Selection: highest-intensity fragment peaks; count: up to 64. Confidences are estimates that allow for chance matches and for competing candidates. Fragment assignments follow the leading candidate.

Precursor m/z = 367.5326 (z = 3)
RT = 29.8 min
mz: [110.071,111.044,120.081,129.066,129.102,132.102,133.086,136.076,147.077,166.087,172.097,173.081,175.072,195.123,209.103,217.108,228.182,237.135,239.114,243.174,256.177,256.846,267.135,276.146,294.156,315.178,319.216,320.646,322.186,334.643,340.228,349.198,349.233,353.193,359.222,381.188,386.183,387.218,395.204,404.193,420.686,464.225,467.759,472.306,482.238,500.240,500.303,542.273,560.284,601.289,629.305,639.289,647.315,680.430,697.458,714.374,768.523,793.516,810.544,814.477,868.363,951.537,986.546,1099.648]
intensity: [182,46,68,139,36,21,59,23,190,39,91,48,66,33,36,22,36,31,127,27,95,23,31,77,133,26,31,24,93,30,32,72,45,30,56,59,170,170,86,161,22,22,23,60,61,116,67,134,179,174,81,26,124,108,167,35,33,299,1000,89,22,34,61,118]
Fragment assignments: 110.071: immonium H, 120.081: b_2-NH3(2+), 228.182: a_2, 256.177: b_2, 315.178: int TGR, 359.222: a_3, 387.218: b_3, 467.759: b_8-NH3(2+), 472.306: a_4, 500.240: y_4, 500.303: b_4, 601.289: y_5, 714.374: y_6, 814.477: b_7, 951.537: b_8
Likeliest peptide: RVMLTGRHM
Chance of being right: 99%
PTMs: none
Precursor error: +1.5 ppm
Cleavages seen: 6 of 8
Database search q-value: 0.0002
Measured neutral mass: 1099.576 Da

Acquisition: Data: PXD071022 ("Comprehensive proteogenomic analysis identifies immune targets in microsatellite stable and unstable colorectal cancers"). The sample was prepared from Homo sapiens. Sample details: material: primary tumor tissue (colon); clinical group: colorectal adenocarcinoma; extract: HLA class I peptides (W6/32 immunoprecipitation). The peptides went into the measurement without being digested by a protease. Measured on Orbitrap Ascend.